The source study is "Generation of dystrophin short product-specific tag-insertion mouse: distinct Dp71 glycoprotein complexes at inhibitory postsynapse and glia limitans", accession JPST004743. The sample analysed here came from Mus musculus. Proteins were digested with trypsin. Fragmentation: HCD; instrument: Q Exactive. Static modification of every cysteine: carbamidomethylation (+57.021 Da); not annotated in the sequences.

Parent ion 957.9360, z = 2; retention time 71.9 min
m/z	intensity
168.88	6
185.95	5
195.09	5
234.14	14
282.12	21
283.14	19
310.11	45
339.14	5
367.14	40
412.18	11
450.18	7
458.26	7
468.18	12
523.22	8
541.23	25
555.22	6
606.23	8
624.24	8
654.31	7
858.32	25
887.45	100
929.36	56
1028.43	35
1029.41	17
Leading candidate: (fo)-GSHGTSSSEAVPGQEELSK
Estimated confidence: unlikely
Observed mass: 1913.857 Da
Fragment assignments: HG internal (195.09) | y2 (234.14) | a3 (282.12) | PGQ internal (283.14) | b3 (310.11) | a4 (339.14) | b4 (367.14) | PGQE internal (412.18) | b5-H2O (450.18) | y4-H2O (458.26) | b5 (468.18) | PGQEE internal (541.23) | b6 (555.22) | b7-H2O (624.24) | PGQEEL internal (654.31) | b9 (858.32) | y8 (887.45) | b10 (929.36) | b11 (1028.43)